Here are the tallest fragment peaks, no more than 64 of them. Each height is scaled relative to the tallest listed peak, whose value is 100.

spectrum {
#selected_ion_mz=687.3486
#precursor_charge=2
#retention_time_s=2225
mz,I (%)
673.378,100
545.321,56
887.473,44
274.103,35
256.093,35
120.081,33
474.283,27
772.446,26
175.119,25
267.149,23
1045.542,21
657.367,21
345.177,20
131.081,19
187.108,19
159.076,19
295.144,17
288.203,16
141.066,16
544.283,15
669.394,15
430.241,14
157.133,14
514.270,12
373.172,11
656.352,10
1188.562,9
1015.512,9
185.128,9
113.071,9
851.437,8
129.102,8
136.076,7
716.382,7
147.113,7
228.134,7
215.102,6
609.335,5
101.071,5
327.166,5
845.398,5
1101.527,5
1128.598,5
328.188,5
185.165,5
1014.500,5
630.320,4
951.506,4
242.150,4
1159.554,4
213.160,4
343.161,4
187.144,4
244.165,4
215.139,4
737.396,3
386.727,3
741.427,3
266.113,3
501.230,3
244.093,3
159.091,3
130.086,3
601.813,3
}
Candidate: LTGSGLGC[Carbamidomethyl]PTWPK
How sure: fairly confident, 90%
Calculated mass: 1372.6809 Da | Explained intensity: 9% | Residues the ladder does not order: L1-T2, G3-S4, G5-L6, G7-T10
Marked peaks:
y1-H2O	129.102
y1-NH3	130.086
y1	147.113
imm. W	159.091
a2	187.144
b2	215.139
y2	244.165
y3	430.241
y4-NH3	514.270
y7	845.398
y9	1015.512
y11	1159.554

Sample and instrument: The sample was digested using trypsin. Mass spectrometer: Orbitrap Exploris 480. Fragmentation method: HCD.